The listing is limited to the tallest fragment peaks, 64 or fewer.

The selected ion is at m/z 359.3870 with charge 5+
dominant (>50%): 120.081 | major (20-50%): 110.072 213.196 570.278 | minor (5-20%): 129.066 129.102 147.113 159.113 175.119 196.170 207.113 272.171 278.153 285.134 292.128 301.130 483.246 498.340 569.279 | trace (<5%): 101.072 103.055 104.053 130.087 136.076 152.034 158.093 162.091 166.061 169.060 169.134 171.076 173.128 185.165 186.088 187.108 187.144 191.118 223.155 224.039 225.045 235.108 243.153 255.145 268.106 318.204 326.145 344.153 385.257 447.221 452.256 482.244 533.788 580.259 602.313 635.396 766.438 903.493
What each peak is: {"y1": 175.119, "y2": 272.171, "y3": 385.257, "y4": 498.340, "y5": 635.396, "y5++": 318.204, "y6": 766.438, "y7": 903.493, "y7++": 452.256, "y8++": 533.788, "y9++": 602.313, "b2": 129.066, "b4": 344.153, "y1-NH3": 158.093, "y2-NH3": 255.145, "b4-H2O": 326.145, "a2": 101.072, "int SV-CO": 159.113, "int GQ": 186.088, "int SV": 187.108, "int FH": 285.134, "int HY": 301.130, "imm. M": 104.053, "imm. H": 110.072, "imm. F": 120.081, "imm. Y": 136.076}
Best candidate: AGQSVFHYHMHIIPR
Probability correct: 99%
Formula: C82H121N25O19S | Monoisotopic mass: 1791.8991 Da | Bonds covered: 11 of 14 | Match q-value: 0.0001 | Source protein: Protein hit (hit, O07513) | Protein positions: 94-108 | Protein's organism: Bacillus subtilis | Observed mass: 1791.899 Da | Residues the ladder does not order: A1-G2, Q3-S4, V5-F6

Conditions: The biological source of the sample is Bacillus subtilis subsp. subtilis str. 168. The study maps protein–protein interactions in Bacillus subtilis by combining in-cell crosslinking MS, co-fractionation MS and AlphaFold-Multimer structure prediction. In this co-fractionation dataset, lysates of cells crosslinked in vivo with DSSO and of untreated cells (three replicates each) were separated by size exclusion chromatography and fractions analysed by label-free LC-MS/MS to compare co-elution profiles. Sample conditions: strain: 168. Peptides were produced with trypsin as the protease. MS used: Q Exactive.